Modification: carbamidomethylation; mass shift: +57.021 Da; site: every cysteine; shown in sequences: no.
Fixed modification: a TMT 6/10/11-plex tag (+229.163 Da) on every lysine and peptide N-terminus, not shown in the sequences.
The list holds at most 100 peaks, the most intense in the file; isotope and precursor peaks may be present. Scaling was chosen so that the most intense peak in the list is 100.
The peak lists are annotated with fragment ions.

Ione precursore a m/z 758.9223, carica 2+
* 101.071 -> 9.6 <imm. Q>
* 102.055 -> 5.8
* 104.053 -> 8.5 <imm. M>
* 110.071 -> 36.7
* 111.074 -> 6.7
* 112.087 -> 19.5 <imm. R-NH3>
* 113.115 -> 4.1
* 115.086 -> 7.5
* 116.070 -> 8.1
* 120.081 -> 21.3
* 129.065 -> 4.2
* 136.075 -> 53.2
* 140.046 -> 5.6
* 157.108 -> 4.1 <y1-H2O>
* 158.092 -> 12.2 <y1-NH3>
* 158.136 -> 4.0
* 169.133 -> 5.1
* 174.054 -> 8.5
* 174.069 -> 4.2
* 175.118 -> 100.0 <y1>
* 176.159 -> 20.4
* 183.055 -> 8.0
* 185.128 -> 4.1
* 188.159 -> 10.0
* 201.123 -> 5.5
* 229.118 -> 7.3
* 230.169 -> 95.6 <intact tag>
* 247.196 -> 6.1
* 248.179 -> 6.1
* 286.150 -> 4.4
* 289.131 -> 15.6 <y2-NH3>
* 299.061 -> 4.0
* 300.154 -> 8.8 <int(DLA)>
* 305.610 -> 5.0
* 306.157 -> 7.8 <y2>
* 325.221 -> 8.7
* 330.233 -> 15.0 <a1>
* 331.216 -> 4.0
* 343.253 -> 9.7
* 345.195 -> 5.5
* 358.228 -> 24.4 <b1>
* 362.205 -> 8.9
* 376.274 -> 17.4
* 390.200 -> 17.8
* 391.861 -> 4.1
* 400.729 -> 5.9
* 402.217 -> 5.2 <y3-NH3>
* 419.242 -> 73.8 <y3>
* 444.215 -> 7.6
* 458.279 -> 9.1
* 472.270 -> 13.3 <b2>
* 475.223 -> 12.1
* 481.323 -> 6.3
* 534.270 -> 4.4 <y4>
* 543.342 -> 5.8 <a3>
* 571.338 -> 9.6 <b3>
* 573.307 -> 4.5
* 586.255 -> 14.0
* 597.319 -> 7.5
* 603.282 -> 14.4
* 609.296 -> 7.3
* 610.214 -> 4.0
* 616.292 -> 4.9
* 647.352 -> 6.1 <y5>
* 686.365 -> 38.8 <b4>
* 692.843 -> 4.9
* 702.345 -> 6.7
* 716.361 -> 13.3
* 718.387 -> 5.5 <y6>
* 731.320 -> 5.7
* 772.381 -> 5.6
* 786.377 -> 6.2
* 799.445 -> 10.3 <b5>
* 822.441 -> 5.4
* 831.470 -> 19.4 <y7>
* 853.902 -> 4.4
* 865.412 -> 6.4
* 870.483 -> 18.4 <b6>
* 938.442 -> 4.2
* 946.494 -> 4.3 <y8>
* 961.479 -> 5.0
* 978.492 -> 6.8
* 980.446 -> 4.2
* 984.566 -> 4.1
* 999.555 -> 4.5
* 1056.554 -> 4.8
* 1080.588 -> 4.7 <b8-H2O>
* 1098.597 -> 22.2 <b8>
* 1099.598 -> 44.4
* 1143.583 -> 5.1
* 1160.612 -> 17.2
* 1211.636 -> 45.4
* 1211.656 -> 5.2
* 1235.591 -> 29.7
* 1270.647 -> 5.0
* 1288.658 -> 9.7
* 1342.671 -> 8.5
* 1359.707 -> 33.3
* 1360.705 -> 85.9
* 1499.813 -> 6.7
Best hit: QNVDLALDLMR
Match probability: 0.99
Molecular formula: C62[13C]4H114N17[15N]O20S
Theoretical neutral mass: 1515.8282 Da
Explained intensity: 41%
Bonds covered: 10 of 10
Neutral mass: 1515.830 Da
Residues the ladder does not order: none

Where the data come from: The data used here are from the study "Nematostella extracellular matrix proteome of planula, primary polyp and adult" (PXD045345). The sample is from Nematostella vectensis. Recorded for this sample: material: decellularized mesoglea (extracellular matrix). The peptides result from digestion with trypsin. The instrument in this experiment was Q Exactive.